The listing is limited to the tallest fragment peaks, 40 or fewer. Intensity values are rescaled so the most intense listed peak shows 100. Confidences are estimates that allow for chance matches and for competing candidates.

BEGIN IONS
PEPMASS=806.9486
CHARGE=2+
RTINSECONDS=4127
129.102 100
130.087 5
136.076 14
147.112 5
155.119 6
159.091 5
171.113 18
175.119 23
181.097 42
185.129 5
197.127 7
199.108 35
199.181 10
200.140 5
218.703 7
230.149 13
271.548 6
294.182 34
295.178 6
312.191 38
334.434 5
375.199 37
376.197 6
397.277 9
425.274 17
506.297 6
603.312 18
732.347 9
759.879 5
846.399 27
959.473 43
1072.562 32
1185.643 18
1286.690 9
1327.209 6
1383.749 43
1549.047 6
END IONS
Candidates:
1. TKPTIIINELDAER: very high, 99%
Molecular formula: C70H121N19O24
Calculated monoisotopic mass: 1611.8832 Da
Intensity explained: 67%
Bond coverage: 10 of 13
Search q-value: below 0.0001
Organism: Proteus mirabilis
Order not shown by the fragments: T1-K2, L10-D11, A12-E13
Peak identities: 1383.749 y12; 959.473 y8; 181.097 PT-18 internal; 312.191 PTI internal; 375.199 y3; 199.108 PT internal; 294.182 PTI-18 internal; 1072.562 y9; 846.399 y7; 175.119 y1; 171.113 PT-28 internal; 603.312 y5; 1185.643 y10; 425.274 PTII internal; 230.149 b2; 1286.690 y11; 732.347 y6

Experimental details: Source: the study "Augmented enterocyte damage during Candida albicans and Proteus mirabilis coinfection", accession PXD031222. The study covers Candida albicans and Proteus mirabilis HI4320. Conditions of this sample: strain: HI4320; medium: KBM cell culture medium; treatment: none (unconditioned medium); time: 5 h. Enzymatic digestion was performed using trypsin. Source instrument: Q Exactive HF.